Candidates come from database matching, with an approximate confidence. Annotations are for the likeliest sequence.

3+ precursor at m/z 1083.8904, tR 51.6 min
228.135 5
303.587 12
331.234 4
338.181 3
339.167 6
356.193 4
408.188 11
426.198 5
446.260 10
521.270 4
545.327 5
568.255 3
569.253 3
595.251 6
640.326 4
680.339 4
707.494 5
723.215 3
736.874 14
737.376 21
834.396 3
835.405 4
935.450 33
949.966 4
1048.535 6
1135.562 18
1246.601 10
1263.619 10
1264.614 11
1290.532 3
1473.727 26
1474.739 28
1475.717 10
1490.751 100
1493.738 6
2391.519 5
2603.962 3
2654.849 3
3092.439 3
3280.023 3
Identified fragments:
* 331.234 = y3
* 446.260 = y4
* 545.327 = y5
* 834.396 = y7
* 935.450 = y8
* 1048.535 = y9
* 1135.562 = y10
* 1263.619 = y11
* 1490.751 = y13
* 1246.601 = y11-NH3
* 1473.727 = y13-NH3
* 736.874 = y13-H2O++
* 737.376 = y13-NH3++
* 228.135 = internal-QV
* 356.193 = internal-QVQ
* 1264.614 = y11 isotope
* 1474.739 = y13-NH3 isotope
Candidate: (+42.01)-ALRQAKQESTEYRRQVQSLTC(+57.02)EVDALK
Probability: 90%
Monoisotopic mass: 3248.6572 Da; From protein: Vimentin (VIM, P08670); Position in protein: 308-334; Protein's organism: Homo sapiens; Order taken from the database: A1-R14, Q15-V16, C21-E22, A25-K27

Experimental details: The sample is from Homo sapiens. Experimental condition: strain: primary adipose-derived stem cells; medium: StemPro E8 serum- and albumin-free medium; time: 24 h preconditioning; method: nanoUPLC C18 reversed phase, Q Exactive Plus, positive mode, label-free. Which fragmentation method? HCD.